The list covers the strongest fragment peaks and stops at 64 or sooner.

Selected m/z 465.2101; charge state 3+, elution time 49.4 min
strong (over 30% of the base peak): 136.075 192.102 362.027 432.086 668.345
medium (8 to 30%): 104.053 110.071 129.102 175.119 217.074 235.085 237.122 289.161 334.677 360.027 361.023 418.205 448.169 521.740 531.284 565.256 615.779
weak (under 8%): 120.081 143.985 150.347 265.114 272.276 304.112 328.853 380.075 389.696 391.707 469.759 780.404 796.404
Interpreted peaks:
175.119,y1
289.161,y2
418.205,y3
531.284,y4
668.345,y5
334.677,y5 2+
796.404,y6
521.740,y8 2+
565.256,y9 2+
615.779,y10 2+
389.696,y6-H2O 2+
237.122,a2
304.112,internal TSD
104.053,immonium M
110.071,immonium H
136.075,immonium Y
Candidate peptides:
* YTSDMQHIENR (confidence 0.99)
Mods: none
Chemical formula: C57H88N18O21S
Error: -0.5 ppm
Intensity explained: 54%
Neutral mass: 1392.608 Da
Order taken from the database: D4-M5

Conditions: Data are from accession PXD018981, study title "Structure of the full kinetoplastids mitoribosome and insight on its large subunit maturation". Species in the dataset: Leishmania tarentolae and Trypanosoma cruzi cruzi. Protein cleavage by trypsin. Spectra from Q Exactive.